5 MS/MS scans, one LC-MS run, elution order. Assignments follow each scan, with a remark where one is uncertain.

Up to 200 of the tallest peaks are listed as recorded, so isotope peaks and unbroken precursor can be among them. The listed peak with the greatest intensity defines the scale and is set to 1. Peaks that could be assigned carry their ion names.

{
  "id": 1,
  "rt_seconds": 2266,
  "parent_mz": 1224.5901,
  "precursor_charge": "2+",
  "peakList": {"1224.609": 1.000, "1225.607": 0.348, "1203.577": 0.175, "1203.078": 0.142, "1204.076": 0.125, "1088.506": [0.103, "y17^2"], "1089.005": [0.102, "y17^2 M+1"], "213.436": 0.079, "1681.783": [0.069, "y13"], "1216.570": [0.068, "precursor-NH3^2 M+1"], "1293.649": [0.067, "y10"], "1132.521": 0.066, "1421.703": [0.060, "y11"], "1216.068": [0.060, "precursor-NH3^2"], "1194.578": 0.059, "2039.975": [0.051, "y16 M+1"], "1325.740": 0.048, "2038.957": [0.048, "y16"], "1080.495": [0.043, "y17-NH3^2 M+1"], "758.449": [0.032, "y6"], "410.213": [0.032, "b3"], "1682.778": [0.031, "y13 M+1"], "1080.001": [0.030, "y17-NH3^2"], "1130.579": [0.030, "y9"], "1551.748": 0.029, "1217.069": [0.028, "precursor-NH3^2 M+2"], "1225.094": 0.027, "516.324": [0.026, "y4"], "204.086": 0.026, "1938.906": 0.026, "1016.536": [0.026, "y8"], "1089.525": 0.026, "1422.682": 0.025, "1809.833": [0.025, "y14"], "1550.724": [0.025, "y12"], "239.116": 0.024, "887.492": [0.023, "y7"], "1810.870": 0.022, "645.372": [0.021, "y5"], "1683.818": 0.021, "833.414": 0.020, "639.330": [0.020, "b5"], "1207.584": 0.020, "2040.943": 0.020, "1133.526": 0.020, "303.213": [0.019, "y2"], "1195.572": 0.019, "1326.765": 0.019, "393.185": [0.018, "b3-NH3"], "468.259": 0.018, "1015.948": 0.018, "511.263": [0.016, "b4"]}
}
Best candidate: TK(carb)HTQQMEQYNEELENVRK [80%]; else (carb)-TKHTQQMEQYNEELENVRK [5%]
Localization is not certain.
Precursor neutral mass: 2447.166 Da

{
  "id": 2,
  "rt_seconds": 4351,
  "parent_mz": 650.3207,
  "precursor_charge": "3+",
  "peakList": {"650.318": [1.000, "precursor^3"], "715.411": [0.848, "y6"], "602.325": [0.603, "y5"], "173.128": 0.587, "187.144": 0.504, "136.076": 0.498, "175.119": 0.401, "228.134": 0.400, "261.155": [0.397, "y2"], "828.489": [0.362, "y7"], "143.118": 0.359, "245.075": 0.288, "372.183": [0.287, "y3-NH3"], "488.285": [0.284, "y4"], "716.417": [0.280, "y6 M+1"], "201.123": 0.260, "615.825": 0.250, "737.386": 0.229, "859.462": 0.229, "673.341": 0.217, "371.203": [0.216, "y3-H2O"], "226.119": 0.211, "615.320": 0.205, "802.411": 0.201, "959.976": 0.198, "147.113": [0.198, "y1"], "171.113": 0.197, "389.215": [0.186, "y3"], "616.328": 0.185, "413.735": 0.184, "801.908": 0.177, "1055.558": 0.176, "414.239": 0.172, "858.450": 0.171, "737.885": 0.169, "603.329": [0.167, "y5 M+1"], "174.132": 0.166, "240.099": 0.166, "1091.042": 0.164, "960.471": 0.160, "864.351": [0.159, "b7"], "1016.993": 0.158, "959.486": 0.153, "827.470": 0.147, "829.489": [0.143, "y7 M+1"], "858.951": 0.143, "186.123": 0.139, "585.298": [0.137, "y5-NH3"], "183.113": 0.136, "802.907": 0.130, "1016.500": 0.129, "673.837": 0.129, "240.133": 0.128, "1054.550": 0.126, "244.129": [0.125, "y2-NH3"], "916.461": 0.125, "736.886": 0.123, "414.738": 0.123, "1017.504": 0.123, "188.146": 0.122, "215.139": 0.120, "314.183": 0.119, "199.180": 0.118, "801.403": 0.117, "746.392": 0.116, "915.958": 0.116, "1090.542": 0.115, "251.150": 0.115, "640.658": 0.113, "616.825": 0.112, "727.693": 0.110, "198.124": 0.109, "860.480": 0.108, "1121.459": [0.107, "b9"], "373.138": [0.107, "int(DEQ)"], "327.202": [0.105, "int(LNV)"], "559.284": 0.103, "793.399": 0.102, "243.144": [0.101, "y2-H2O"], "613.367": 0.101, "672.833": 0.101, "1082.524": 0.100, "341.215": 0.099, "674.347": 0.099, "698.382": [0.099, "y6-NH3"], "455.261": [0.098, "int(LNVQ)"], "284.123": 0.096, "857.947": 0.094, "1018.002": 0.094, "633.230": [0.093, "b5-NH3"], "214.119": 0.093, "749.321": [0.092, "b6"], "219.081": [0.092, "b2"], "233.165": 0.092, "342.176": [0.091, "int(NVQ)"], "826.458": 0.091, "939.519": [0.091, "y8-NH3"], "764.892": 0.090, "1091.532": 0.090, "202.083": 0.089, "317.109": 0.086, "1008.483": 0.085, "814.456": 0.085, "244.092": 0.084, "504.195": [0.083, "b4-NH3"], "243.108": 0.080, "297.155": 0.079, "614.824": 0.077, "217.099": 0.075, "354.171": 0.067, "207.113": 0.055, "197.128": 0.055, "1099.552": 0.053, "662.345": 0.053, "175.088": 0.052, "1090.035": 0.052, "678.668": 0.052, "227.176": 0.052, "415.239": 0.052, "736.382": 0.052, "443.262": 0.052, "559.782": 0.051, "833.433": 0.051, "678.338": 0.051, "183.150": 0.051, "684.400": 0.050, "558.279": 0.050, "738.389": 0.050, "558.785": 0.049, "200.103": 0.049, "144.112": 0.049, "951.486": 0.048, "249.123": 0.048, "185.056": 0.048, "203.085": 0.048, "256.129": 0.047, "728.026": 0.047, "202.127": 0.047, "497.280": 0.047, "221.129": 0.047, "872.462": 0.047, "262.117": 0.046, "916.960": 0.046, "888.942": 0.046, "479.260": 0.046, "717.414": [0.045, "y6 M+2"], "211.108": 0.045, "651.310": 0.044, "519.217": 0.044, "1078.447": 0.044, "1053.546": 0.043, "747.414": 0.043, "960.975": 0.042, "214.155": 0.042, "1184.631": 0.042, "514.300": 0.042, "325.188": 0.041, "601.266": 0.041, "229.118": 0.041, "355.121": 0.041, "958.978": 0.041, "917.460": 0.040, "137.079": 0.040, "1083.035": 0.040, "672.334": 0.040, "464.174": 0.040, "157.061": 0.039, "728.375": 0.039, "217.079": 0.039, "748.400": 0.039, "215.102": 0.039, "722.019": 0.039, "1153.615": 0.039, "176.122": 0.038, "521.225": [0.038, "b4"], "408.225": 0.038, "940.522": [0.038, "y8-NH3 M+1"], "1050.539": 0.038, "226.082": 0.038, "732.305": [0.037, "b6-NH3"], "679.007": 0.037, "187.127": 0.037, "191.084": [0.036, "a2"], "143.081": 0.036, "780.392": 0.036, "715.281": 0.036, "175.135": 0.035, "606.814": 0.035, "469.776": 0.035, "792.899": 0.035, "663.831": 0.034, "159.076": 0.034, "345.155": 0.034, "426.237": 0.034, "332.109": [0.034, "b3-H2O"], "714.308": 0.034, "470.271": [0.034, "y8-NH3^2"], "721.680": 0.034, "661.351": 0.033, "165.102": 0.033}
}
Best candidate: MSMK(carb)EVDEQLLNVQNK [45%]; else MSMK(carb)EVDEQILNVQNK [45%]
Leucine and isoleucine cannot be told apart here.
Precursor neutral mass: 1947.940 Da

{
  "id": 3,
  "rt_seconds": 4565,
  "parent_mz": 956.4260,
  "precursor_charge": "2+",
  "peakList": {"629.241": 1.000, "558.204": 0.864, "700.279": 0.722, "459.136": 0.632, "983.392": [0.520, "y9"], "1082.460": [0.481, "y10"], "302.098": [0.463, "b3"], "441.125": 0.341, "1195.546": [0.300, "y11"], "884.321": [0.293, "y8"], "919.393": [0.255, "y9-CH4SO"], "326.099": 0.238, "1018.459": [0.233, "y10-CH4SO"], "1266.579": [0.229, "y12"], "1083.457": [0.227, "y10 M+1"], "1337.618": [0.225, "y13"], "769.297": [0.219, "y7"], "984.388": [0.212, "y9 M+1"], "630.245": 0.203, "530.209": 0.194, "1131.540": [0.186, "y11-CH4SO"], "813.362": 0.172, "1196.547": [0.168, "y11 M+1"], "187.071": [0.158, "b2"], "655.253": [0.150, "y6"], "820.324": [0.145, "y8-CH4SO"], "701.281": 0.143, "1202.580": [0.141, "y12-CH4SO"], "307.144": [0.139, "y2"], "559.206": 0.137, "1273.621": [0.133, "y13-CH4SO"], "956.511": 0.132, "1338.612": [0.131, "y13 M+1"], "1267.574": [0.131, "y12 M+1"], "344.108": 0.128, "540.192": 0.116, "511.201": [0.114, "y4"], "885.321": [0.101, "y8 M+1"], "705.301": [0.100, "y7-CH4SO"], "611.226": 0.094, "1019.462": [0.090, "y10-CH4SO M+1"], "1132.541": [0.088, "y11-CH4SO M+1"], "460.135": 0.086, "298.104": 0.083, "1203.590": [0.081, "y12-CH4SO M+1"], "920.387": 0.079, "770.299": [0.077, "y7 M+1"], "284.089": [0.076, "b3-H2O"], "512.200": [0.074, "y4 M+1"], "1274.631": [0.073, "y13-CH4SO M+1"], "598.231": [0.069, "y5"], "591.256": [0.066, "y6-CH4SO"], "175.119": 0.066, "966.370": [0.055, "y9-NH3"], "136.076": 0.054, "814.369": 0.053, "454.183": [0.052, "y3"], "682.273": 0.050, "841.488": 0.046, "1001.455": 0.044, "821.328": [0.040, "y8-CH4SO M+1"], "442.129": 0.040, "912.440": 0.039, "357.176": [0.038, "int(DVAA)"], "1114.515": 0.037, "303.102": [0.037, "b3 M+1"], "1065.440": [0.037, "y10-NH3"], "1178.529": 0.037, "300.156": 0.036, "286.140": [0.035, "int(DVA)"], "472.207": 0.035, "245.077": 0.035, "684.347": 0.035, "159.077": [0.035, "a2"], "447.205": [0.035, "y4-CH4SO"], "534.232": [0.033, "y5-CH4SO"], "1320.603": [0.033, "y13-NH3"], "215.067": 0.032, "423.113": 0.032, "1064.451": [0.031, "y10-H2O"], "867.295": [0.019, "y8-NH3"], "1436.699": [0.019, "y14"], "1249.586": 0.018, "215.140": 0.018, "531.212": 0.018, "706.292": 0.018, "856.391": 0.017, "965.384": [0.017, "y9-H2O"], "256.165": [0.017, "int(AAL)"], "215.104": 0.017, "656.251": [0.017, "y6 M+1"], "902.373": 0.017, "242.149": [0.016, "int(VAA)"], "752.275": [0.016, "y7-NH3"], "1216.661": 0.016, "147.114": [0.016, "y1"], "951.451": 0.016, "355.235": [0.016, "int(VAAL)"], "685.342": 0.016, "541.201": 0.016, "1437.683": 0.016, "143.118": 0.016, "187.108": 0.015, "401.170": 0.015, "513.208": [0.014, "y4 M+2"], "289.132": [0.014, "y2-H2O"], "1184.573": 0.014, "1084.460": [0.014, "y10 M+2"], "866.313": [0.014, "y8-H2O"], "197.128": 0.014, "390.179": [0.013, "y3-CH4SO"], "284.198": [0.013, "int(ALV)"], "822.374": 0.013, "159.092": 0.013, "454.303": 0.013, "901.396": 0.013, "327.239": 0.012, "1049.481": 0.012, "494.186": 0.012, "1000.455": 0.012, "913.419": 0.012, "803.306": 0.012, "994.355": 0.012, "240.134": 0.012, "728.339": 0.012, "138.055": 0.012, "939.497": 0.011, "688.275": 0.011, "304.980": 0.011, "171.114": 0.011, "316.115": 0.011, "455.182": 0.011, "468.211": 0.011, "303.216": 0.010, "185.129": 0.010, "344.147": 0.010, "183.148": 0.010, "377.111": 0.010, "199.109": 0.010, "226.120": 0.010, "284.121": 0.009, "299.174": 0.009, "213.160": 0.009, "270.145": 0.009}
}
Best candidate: ADDGDVAALVVDNGSGM(ox)C(cam)K isolated at M+2 [99%]
Precursor neutral mass: 1910.837 Da (M+2 peak) | Stretches of unproven order: A1-D2, G4-D5

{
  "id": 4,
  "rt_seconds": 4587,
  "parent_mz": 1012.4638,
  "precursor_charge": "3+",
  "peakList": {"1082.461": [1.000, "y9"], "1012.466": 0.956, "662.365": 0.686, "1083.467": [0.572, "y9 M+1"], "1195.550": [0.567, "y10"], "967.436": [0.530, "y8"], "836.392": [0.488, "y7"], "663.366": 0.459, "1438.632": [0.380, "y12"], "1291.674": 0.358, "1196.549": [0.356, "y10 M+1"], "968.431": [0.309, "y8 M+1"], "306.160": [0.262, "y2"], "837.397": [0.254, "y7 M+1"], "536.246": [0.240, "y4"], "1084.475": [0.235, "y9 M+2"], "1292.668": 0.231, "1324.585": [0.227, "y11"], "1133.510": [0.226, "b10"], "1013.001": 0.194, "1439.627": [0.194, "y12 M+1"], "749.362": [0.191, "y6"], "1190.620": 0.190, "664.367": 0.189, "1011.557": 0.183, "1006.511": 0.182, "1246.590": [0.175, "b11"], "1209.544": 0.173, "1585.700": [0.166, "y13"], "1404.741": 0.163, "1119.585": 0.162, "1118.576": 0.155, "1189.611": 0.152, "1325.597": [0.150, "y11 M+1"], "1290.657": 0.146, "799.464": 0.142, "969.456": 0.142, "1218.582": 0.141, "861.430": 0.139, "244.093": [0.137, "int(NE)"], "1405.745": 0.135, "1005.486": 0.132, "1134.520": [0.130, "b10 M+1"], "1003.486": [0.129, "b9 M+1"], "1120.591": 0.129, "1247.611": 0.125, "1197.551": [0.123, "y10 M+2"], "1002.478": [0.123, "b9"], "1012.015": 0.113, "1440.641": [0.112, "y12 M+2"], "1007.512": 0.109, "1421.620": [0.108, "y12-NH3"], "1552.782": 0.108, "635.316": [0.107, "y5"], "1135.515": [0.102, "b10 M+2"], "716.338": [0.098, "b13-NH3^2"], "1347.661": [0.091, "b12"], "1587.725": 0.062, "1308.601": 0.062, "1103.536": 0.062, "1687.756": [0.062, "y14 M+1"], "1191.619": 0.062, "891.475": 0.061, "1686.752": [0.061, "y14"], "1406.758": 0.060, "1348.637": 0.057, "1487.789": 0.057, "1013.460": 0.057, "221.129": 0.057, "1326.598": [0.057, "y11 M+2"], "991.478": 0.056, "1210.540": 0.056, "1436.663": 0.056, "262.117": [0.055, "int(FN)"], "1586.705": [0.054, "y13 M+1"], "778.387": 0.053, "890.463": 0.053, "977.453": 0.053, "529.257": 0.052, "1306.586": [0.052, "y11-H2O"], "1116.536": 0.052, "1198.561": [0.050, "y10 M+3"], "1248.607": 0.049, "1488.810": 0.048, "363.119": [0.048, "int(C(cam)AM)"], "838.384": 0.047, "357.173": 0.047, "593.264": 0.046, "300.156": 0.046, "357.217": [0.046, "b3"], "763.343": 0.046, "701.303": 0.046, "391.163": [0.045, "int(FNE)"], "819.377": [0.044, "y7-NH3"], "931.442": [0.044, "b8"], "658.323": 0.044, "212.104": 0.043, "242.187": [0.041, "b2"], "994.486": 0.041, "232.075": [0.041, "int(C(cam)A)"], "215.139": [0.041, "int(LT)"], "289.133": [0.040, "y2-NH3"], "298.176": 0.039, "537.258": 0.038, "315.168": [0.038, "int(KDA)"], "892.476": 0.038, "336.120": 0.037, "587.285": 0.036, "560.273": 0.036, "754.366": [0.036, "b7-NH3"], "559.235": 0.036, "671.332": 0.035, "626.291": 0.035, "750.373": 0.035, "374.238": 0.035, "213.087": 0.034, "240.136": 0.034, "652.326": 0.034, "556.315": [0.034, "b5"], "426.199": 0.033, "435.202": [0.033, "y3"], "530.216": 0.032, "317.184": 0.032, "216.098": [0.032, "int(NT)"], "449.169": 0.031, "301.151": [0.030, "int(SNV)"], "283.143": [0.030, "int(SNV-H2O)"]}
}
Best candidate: LKDAQNTC(cam)AMLTTFNEIDMSNVTEMR isolated at M+2 [99%]
Precursor neutral mass: 3034.370 Da (M+2 peak) | Stretches of unproven order: L1-K2, A4-Q5, N6-C8, M25-R26

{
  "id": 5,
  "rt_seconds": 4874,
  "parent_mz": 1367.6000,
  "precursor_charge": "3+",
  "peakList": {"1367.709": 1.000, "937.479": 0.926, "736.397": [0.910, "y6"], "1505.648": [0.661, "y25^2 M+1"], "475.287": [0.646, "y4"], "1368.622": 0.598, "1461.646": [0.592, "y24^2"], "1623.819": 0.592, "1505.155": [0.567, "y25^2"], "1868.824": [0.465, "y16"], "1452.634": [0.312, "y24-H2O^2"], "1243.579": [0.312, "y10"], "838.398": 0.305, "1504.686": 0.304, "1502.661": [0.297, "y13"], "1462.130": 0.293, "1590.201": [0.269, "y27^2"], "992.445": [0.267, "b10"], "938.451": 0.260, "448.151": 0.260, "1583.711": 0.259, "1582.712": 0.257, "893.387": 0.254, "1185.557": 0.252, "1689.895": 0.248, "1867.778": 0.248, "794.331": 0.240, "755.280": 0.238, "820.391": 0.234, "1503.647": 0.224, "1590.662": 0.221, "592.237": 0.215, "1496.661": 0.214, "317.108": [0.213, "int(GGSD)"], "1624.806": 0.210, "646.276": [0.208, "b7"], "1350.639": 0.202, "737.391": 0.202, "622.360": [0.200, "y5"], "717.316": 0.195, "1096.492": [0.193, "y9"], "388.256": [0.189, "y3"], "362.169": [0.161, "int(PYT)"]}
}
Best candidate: VVMGGSDFQAVSPYTYDDLWN(deam)NHGSDFNMDNFSIQK isolated at M+1 [45%]; else VVMGGSDFQAVSPYTYDDLWNN(deam)HGSDFNMDNFSIQK isolated at M+1 [40%]
Precursor neutral mass: 4099.778 Da (M+1 peak)

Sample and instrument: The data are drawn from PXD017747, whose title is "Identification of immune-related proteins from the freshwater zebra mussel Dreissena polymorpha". Organism of origin: Dreissena polymorpha. The study looks for immune proteins of the zebra mussel Dreissena polymorpha by exposing pooled hemolymph ex vivo for 4 h to the protozoan Cryptosporidium parvum or to RNA poly I:C (a virus mimic), against unexposed controls. Hemocytes and plasma were analysed separately by label-free shotgun proteomics, with five replicates per condition and compartment. The digestion used trypsin. Recorded on Q Exactive HF.